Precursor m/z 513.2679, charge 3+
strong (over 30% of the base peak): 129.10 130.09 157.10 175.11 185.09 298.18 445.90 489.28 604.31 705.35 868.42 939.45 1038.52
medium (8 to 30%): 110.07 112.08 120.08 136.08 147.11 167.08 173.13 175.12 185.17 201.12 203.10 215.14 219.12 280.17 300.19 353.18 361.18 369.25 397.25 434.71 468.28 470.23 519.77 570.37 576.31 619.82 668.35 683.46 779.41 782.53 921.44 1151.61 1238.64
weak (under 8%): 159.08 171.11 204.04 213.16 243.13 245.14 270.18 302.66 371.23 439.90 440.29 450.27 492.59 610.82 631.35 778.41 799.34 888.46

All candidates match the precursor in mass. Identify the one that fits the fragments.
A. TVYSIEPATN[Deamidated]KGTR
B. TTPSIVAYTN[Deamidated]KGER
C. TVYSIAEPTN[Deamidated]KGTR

Choice B (TTPSIVAYTN[Deamidated]KGER). The number of matched b and y ions is 3 for A, 20 for B and 3 for C.

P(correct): 99%
Ion assignments: 939.45 (y8+), 489.28 (y4+), 175.11 (a2+), 868.42 (y7+), 705.35 (y6+), 1038.52 (y9+), 604.31 (y5+), 298.18 (int. PSI), 185.09 (b2-H2O+), 445.90 (y12+++), 203.10 (b2+), 136.08 (Imm-Y), 280.17 (int. PSI-H2O), 201.12 (int. SI), 519.77 (y9++), 361.18 (y3+), 619.82 (y11++), 470.23 (y8++), 173.13 (int. SI-CO), 668.35 (y12++), 468.28 (int. PSIVA), 397.25 (int. PSIV), 175.12 (y1+), 1238.64 (y11+), 576.31 (y10++), 1151.61 (y10+), 300.19 (int. SIV), 434.71 (y7++), 921.44 (y8-H2O+), 185.17 (int. IV-CO), 353.18 (y6++), 302.66 (y5++), 171.11 (int. VA), 213.16 (int. IV), 371.23 (int. SIVA), 245.14 (y4++), 610.82 (y11-H2O++), 631.35 (int. PSIVAY)